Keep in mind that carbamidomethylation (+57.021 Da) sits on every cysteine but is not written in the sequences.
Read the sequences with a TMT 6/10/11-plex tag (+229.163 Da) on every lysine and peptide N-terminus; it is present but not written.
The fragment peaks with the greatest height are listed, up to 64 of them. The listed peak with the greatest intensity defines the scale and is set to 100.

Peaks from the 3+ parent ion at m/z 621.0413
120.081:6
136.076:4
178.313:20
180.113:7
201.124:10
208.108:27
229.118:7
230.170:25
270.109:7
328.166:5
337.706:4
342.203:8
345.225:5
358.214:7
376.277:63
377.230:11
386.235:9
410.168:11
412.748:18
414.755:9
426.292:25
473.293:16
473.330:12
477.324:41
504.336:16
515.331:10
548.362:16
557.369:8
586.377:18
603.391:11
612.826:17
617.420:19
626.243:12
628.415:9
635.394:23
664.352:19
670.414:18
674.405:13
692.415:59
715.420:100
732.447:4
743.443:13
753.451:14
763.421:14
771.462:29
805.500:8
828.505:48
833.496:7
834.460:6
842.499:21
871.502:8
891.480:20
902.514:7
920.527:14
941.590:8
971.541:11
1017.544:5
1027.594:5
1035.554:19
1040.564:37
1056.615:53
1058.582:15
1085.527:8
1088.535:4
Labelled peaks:
- 376.277: y1 +K
- 477.324: y2 +T
- 548.362: y3 +A
- 635.394: y4 +S
- 692.415: y5 +G
- 805.500: y6 +I
- 920.527: y7 +D
- 473.293: b3 +SGV
- 586.377: b4 +L
- 715.420: b5 +E
- 828.505: b6 +I
- 941.590: b7 +I
- 1056.615: b8 +D
- 674.405: y5-H2O
- 337.706: y5-H2O²⁺
- 902.514: y7-H2O
- 201.124: int(ID-CO)
- 229.118: int(ID)
- 342.203: int(VLE)
- 230.170: tag ion
ID: SGVLEIIDIGSATK, very strong, 99%
Modified residues: only the fixed ones
Formula: C77[13C]8H147N17[15N]2O26
Theoretical neutral mass: 1860.0974 Da
Bonds covered: 11 of 13
Precursor neutral mass: 1860.102 Da
Likely also present: FASEVAGVQDLGILGR, charge 3, m/z 621.02; its peaks: y3 345.225, y5 515.331, y6 628.415, b4 664.352, y7 743.443, b5 763.421, b6 834.460, y8 871.502, b7 891.480, y10 1027.594

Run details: The material is from Arabidopsis thaliana. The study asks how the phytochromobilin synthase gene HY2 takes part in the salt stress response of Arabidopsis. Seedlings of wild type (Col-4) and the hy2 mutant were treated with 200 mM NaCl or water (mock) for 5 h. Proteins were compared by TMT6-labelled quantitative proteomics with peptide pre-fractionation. Experimental condition: strain: Col-4; material: seedlings; genotype: wild type; medium: half-strength Murashige and Skoog, 1% sucrose, agar; fraction: 5. Digestion of the proteins employed trypsin. The fragmentation method was HCD, and the measurements were made on Orbitrap Fusion Lumos.